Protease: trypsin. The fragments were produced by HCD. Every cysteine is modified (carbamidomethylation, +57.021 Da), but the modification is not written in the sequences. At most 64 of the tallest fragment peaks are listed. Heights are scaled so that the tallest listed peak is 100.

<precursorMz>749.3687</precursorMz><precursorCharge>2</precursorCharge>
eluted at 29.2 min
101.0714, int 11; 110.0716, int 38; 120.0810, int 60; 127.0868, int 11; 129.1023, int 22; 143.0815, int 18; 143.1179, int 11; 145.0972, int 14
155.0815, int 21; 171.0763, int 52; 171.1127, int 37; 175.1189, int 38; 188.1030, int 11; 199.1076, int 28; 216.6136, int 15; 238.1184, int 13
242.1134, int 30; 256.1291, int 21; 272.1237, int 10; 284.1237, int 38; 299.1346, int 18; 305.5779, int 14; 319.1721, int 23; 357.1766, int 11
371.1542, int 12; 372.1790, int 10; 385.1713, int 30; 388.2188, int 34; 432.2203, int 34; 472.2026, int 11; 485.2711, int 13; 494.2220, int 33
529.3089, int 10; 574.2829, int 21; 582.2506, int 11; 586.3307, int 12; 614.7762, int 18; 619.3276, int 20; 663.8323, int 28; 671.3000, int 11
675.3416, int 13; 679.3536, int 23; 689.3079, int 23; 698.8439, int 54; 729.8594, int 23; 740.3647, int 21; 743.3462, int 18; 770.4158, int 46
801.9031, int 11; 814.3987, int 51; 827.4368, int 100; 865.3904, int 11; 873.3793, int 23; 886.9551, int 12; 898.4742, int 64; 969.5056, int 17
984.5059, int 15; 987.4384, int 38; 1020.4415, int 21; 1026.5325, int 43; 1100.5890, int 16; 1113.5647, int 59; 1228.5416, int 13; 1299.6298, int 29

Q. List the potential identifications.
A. TPGESGAAGPSGPIGSR
Assignment confidence: 99%

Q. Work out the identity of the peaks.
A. 127.0868: internal PG-CO, 143.0815: internal AA, 155.0815: internal PG, 171.1127: a2, 175.1189: y1, 199.1076: b2, 238.1184: b3-H2O, 242.1134: internal GPS, 256.1291: b3, 284.1237: internal PGE, 299.1346: internal GPSG, 319.1721: y3, 357.1766: a4, 371.1542: internal PGES, 385.1713: b4, 472.2026: b5, 529.3089: y5, 582.2506: b7-H2O, 586.3307: y6, 671.3000: b8, 698.8439: y16^2+, 740.3647: precursor-H2O^2+, 770.4158: y8, 827.4368: y9, 898.4742: y10, 969.5056: y11, 1026.5325: y12, 1113.5647: y13, 1299.6298: y15

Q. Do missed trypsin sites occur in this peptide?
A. No site was missed.